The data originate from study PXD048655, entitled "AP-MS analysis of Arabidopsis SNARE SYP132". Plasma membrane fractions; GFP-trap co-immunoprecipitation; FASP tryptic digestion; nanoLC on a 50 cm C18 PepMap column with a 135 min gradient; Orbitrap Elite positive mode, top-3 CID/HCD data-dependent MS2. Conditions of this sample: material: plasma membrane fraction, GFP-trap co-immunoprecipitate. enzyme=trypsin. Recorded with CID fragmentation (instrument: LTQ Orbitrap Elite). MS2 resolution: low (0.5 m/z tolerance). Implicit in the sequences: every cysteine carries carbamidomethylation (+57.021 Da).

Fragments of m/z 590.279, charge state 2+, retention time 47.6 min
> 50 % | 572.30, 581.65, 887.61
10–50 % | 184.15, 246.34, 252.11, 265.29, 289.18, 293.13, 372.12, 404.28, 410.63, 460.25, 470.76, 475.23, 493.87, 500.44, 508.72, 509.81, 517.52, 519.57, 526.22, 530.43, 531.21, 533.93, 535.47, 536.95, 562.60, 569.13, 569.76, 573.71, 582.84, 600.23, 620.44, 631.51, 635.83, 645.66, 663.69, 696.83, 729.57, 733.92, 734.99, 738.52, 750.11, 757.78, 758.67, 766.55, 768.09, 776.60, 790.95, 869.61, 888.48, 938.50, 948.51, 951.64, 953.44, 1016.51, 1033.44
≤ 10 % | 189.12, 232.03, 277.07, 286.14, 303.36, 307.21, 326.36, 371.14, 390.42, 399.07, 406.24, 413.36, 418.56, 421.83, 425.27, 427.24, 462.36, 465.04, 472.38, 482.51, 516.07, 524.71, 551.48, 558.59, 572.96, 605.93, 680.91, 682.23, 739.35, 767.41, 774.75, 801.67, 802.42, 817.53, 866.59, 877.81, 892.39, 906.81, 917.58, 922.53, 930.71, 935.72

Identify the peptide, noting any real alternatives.
1. (+42.01)-MEITQMTGAR - 95%

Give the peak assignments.
246.34 y2+ | 404.28 y4+ | 535.47 y5+ | 663.69 y6+ | 517.52 b4+ | 645.66 b5+ | 776.60 b6+ | 917.58 b8-NH3+ | 581.65 prec-H2O++

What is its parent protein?
Protein BTR1 (BTR1, Q9LZ82), residues 257 to 266; the same sequence is also encoded elsewhere (other genes: 2).